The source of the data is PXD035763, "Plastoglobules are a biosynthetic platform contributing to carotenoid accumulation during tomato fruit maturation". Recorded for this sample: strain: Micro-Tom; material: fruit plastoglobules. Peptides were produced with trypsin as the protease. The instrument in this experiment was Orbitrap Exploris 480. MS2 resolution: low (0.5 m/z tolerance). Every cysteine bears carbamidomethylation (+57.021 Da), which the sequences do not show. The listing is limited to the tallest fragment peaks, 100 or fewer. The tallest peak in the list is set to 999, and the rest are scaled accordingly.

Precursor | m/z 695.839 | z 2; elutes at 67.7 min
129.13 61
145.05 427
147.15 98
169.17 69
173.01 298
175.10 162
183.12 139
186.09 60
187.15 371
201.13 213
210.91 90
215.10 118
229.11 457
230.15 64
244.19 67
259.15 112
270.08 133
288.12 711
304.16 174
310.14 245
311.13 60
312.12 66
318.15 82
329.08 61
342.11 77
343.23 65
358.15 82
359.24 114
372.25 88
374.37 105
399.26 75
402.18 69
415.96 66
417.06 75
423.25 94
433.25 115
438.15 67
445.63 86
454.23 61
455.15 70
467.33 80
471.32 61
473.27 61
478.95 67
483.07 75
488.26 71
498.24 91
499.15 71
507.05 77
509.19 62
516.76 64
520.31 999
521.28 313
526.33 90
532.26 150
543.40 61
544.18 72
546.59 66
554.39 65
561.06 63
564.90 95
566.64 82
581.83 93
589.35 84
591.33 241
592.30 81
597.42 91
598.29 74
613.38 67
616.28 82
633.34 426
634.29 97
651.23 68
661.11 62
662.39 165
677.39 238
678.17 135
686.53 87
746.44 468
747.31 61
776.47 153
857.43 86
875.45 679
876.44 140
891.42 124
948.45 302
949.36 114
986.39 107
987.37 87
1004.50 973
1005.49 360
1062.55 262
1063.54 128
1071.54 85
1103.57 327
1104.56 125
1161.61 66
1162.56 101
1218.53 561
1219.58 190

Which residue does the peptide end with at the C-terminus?
R, arginine.

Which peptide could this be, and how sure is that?
#1 TADVEELTVEER, 99%

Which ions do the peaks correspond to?
145.05 = a2, 173.01 = b2, 175.10 = y1, 270.08 = b3-H2O, 288.12 = b3, 304.16 = y2, 359.24 = a4, 433.25 = y3, 438.15 = y7++, 488.26 = a5, 498.24 = b5-H2O, 532.26 = y4, 616.28 = y5-NH3, 633.34 = y5, 634.29 = y5 iso1, 746.44 = y6, 747.31 = y6 iso1, 857.43 = y7-H2O, 875.45 = y7, 876.44 = y7 iso1, 1004.50 = y8, 1005.49 = y8 iso1, 1103.57 = y9, 1104.56 = y9 iso1, 1218.53 = y10, 1219.58 = y10 iso1

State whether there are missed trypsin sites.
Zero.

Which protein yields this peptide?
14-3-3 protein 4 (TFT4, P42652), residues 35 to 46.